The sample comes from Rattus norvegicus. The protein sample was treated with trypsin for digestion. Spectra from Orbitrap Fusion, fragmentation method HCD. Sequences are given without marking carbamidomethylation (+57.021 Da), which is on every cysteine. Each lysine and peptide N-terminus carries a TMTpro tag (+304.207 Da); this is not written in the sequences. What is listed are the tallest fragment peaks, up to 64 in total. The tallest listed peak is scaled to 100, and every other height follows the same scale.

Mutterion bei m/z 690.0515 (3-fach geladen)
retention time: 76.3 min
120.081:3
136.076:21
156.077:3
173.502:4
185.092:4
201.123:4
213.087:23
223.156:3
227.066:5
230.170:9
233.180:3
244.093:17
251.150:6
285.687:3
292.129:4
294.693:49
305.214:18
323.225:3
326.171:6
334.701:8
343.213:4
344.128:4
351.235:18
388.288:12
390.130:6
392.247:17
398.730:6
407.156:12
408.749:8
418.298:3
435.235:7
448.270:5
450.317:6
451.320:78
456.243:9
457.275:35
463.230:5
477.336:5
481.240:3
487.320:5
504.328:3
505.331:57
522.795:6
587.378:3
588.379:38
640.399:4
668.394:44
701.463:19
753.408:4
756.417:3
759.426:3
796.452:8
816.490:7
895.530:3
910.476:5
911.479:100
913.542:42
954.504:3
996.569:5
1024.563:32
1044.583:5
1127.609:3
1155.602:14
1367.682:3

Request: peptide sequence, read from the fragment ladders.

Neutral precursor mass: 2067.133 Da, from m/z 690.0515 at charge 3+.

Reading the y ions from the C-terminus, with water plus a proton (19.018) as the start:
y1 451.320: +432.302 = K(+304.21)
y2 588.379: +137.059 = H
y3 701.463: +113.084 = L/I
y4 816.490: +115.027 = D
y5 913.542: +97.052 = P
y6 1044.583: +131.041 = M
Taking the last y ion from MH+ leaves 1023.56 = a stretch of undetermined residues

Beginning at a proton (1.007), read the b ions from the N-terminus:
b1 392.247: +391.240 = S with the terminal +304.21
b2 505.331: +113.084 = L/I
b3 668.394: +163.063 = Y
b4 796.452: +128.058 = Q
b5 911.479: +115.027 = D
b6 1024.563: +113.084 = L/I
b7 1155.602: +131.039 = M
b9 1367.682: +212.080 = a gap that fits D + P (order open)
What remains between the final b ion and the whole peptide (MH+, less water)? 682.45 = a stretch of undetermined residues

It matches SLYQDLMPDLHK, which is 2067.132 Da by calculation. The ladders do not distinguish L from I.

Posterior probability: 99%
Ions assigned:
y(1) 451.320
y(2) 588.379
y(2)++ 294.693
y(3) 701.463
y(3)++ 351.235
y(4) 816.490
y(4)++ 408.749
y(5) 913.542
y(5)++ 457.275
y(6) 1044.583
y(6)++ 522.795
b(1) 392.247
b(2) 505.331
b(3) 668.394
b(4) 796.452
b(5) 911.479
b(6) 1024.563
b(7) 1155.602
b(9) 1367.682
y(5)-H2O 895.530
y(5)-H2O++ 448.270
b(2)-H2O 487.320
a(2) 477.336
a(3) 640.399
a(6) 996.569
a(7) 1127.609
int PD-CO 185.092
int PD 213.087
int LH-CO 223.156
int QD 244.093
int LH 251.150
int YQ 292.129
int PDL 326.171
int MPD 344.128
int YQD 407.156
int PDLH 463.230
imm(Y) 136.076
cleaved tag 305.214